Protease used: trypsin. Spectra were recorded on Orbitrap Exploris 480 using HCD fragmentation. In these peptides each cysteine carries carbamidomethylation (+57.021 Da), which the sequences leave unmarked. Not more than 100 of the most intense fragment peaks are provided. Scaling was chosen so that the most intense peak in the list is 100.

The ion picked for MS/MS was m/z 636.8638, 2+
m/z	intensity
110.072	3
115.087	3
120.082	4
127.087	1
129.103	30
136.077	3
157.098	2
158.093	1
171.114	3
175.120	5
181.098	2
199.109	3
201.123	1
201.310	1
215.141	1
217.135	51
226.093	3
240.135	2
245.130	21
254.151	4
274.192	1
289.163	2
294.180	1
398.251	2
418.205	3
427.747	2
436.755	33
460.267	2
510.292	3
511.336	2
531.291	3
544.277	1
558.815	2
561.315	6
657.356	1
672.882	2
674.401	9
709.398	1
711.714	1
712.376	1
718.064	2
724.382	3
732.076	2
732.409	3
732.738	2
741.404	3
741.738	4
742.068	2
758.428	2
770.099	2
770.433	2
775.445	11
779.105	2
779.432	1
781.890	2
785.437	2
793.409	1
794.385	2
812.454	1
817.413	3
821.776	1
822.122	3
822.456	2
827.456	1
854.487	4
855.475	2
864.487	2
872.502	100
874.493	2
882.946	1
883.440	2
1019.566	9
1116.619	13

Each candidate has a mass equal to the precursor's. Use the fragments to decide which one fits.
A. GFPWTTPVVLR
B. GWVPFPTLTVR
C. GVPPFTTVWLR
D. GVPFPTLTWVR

The answer is GVPFPTLTWVR, option D.

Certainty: secure
What each peak is:
- 120.08: imm(F)
- 129.10: a2
- 157.10: b2
- 158.09: y1-NH3
- 171.11: int(PT-CO)
- 175.12: y1
- 181.10: int(PT-H2O)
- 199.11: int(PT)
- 215.14: int(TL)
- 217.14: int(PF-CO)
- 245.13: int(PF)
- 254.15: b3
- 274.19: y2
- 427.75: y7-H2O^2+
- 436.76: y7^2+
- 460.27: y3
- 510.29: y8^2+
- 558.82: y9^2+
- 561.32: y4
- 674.40: y5
- 758.43: y6-NH3
- 775.45: y6
- 854.49: y7-H2O
- 855.48: y7-NH3
- 872.50: y7
- 1019.57: y8
- 1116.62: y9